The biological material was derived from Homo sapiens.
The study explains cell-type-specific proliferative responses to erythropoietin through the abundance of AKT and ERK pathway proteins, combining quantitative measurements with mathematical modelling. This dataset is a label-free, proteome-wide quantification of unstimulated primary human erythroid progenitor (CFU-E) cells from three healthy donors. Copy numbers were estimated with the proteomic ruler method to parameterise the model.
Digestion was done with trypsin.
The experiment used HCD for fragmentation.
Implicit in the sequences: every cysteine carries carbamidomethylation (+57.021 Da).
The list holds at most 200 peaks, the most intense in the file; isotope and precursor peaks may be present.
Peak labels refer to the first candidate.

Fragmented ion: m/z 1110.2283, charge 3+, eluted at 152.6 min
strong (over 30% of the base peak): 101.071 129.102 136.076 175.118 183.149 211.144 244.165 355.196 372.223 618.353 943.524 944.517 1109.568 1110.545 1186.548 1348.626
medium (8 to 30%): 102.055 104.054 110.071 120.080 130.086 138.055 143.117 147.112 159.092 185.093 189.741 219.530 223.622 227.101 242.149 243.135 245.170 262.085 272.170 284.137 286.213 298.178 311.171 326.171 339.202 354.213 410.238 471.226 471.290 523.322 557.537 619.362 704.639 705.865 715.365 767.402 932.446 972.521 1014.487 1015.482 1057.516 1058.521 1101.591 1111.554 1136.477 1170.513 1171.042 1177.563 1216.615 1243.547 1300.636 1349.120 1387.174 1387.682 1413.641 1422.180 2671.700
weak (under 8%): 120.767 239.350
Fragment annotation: y2 244.17, y8 943.52, y1-H2O 129.10, y5 618.35, y3-NH3 355.20, Q immonium 101.07, y3 372.22, y18++ 1057.52, b10 932.45, y11 1300.64, y3-H2O 354.21, PEV internal 326.17, y5 isotope 619.36, F immonium 120.08, a2 143.12, y1 147.11, b11-NH3 1014.49, y1-NH3 130.09, y2 isotope 245.17, b11-NH3 isotope 1015.48, b4-H2O 311.17, y4 471.29, b3 242.15, M immonium 104.05, E immonium 102.06
Proposed peptides:
  VAASASLSNMVLAPLQ(deam)SMQQNQDPEVFVQPK | 25%
  VAASASLSNMVLAPLQSMQ(deam)QNQDPEVFVQPK | 25%
  VAASASLSNMVLAPLQSMQQ(deam)NQDPEVFVQPK | 25%
  VAASASLSNMVLAPLQSMQQNQDPEVFVQPK via the M+1 peak | 5%
Protein: mRNA-decapping enzyme 1A (DCP1A, Q9NPI6); Precursor neutral mass: 3327.663 Da